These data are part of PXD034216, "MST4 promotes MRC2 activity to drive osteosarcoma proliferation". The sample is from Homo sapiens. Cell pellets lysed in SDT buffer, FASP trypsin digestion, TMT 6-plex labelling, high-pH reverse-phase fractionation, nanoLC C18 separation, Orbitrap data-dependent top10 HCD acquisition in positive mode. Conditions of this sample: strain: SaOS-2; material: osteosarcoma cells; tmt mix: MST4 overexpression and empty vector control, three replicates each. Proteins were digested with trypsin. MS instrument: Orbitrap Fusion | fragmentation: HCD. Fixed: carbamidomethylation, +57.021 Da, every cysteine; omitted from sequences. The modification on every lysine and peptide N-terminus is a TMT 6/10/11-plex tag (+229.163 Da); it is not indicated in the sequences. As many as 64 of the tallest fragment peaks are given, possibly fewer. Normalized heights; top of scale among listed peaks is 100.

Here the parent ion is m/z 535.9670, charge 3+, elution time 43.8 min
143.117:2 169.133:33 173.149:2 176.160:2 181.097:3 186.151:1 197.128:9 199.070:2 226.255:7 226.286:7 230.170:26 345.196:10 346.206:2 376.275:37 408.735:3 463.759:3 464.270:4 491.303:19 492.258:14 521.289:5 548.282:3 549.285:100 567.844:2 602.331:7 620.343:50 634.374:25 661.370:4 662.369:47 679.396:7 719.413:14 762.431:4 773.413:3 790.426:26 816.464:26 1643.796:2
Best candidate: DFGIQPVEDK, 0.99
Mods: only the fixed ones | Elemental formula: C67[13C]8H118N14[15N]2O22 | Error: -1.5 ppm | Share of listed intensity explained: 88% | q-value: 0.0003 | Protein match: Ataxin-7-like protein 3B (ATXN7L3B, Q96GX2) | Organism: Homo sapiens | Precursor neutral mass: 1604.879 Da | Order not fixed by the main ion series: F2-G3
Fragment annotation: {"b3": 549.29, "y3": 620.34, "b4": 662.37, "y1": 376.28, "internal PV-CO": 169.13, "cleaved tag": 230.17, "b5": 790.43, "y5": 816.46, "a4": 634.37, "y2": 491.30, "y4": 719.41, "b1": 345.20, "internal PV": 197.13, "y3-H2O": 602.33, "a3": 521.29, "a5": 762.43, "a2": 464.27, "y5²⁺": 408.74, "y6-H2O²⁺": 463.76}